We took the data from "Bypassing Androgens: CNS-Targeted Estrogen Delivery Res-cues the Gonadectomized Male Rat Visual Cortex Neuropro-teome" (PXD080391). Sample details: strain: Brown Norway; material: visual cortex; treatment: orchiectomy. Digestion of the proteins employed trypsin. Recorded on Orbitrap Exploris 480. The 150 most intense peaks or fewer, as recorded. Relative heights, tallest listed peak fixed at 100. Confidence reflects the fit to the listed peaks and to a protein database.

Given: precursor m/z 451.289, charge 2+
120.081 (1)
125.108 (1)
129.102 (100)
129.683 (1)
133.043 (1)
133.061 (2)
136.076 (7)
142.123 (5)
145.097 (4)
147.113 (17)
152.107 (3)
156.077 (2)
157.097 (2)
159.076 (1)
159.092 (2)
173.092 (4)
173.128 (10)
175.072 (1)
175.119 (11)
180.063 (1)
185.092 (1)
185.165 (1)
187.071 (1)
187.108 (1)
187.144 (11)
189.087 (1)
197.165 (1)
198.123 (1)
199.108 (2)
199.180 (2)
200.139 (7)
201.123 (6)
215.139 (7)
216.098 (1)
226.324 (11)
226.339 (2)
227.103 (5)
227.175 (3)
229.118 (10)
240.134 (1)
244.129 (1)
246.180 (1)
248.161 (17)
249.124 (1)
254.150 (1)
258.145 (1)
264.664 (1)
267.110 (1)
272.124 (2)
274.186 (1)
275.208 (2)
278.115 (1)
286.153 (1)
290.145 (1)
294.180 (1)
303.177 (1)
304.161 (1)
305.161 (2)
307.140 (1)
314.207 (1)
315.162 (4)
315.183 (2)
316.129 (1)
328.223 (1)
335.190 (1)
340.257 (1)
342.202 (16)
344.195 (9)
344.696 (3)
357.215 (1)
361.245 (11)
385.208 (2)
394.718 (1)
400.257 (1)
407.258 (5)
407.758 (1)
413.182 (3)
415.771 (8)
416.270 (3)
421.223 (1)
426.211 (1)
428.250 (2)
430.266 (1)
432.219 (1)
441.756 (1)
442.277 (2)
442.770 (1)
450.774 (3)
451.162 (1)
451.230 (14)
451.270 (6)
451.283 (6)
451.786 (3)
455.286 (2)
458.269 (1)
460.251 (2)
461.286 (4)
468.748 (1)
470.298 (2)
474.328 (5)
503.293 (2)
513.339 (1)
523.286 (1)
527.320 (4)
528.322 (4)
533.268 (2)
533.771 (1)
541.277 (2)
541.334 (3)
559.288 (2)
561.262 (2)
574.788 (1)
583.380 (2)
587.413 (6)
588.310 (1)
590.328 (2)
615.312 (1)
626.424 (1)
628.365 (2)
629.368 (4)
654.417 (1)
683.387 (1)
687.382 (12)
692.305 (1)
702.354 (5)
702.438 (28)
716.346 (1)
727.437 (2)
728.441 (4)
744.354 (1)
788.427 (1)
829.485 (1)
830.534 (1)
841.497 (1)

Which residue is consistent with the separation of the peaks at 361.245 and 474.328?
They sit 113.083 apart, and that matches leucine or isoleucine (L/I) (residue mass 113.084).

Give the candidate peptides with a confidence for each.
AKDLIITK
Conf.: confident, 99%

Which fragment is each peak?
{"129.102": "y1-18", "147.113": "y1", "200.139": "b2", "248.161": "y2", "328.223": "int. IIT", "340.257": "int. LII", "342.202": "int. DLI", "357.215": "int. KDL", "361.245": "y3", "400.257": "a4", "407.258": "y7-17(2+)", "407.758": "y7-17(2+) iso1", "415.771": "y7(2+)", "416.270": "y7(2+) iso1", "428.250": "b4", "455.286": "int. DLII", "470.298": "int. KDLI", "474.328": "y4", "513.339": "a5", "541.334": "b5", "587.413": "y5", "626.424": "a6", "654.417": "b6", "702.438": "y6", "830.534": "y7"}

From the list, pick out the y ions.
y1, y2, y3, y4, y5, y6 and y7.

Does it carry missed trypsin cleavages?
Count: 1. Location: after K2.

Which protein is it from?
Branched-chain-amino-acid aminotransferase, cytosolic (Bcat1, P54690), residues 52 to 59 (not unique: other genes encoding it, 1).